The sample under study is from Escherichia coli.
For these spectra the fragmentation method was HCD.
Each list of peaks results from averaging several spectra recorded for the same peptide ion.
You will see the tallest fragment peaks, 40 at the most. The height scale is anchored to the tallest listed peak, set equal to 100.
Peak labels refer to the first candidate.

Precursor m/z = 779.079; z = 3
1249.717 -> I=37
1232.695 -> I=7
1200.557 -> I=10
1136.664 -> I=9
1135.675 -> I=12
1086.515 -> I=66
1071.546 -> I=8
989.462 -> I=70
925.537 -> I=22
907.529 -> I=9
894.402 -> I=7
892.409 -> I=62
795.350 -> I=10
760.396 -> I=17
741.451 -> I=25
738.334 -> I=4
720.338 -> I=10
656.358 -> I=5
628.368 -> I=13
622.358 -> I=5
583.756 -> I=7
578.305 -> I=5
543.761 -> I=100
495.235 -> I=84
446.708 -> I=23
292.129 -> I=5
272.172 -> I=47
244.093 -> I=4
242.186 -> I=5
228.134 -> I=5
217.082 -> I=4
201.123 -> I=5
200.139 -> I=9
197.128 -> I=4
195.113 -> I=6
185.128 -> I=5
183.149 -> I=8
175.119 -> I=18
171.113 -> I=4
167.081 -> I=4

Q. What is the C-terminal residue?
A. It is arginine (R).

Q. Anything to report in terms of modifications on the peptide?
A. Yes, the peptide is modified: carbamidomethylation on C17.

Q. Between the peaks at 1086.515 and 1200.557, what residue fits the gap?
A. The peaks are 114.042 apart, matching asparagine (N) with residue mass 114.043.

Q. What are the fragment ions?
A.
175.119  y1
578.305  y5
738.334  y6
795.350  y7
892.409  y8
446.708  y8²⁺
989.462  y9
495.235  y9²⁺
1086.515  y10
543.761  y10²⁺
1200.557  y11
242.186  b2
628.368  b6
741.451  b7
925.537  b9
1135.675  b11
1249.717  b12
907.529  b9-H2O
1232.695  b12-NH3
195.113  PP internal
200.139  LN-CO internal
201.123  LS internal
228.134  LN internal
1136.664  b11 isotope

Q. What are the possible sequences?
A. IKLSGELPSPLNPPPGC[Carbamidomethyl]AFNAR
Match confidence: 99%

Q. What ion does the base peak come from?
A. m/z 543.761 corresponds to y10²⁺, i.e. the last 10 residues (PPPGCAFNAR), charge 2+.